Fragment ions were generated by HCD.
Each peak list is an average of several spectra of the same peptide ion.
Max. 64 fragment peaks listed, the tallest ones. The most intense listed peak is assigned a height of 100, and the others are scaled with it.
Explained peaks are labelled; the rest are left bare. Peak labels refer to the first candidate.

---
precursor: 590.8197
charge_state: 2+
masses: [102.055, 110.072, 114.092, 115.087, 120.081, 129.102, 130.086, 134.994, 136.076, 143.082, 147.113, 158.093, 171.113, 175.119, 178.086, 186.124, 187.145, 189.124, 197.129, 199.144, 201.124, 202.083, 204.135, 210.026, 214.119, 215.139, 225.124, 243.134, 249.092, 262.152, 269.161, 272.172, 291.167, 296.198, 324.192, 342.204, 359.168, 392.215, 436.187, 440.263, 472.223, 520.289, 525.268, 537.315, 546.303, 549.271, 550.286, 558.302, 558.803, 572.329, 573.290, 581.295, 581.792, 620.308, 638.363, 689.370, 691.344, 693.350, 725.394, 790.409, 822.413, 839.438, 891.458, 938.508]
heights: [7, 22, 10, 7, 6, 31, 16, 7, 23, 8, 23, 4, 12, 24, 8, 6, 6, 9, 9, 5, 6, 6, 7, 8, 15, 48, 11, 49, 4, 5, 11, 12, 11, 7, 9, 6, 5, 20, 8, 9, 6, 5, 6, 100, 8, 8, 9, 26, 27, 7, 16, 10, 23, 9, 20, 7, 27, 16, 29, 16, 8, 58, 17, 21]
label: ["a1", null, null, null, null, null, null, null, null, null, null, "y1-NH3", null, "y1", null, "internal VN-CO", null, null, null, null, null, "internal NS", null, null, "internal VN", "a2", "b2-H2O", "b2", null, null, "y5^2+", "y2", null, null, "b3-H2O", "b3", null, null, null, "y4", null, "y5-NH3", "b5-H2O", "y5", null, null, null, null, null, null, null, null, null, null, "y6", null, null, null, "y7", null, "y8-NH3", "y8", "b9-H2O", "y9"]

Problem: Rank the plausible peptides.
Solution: ELVNSTPPAPR (confidence 99%)

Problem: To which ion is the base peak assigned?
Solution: m/z 537.315: y5, the last 5 residues (PPAPR), charge 1+.

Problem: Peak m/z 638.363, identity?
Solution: Ion: y6. m/z: 638.363. Corresponds to the last 6 residues (TPPAPR), charge 1+.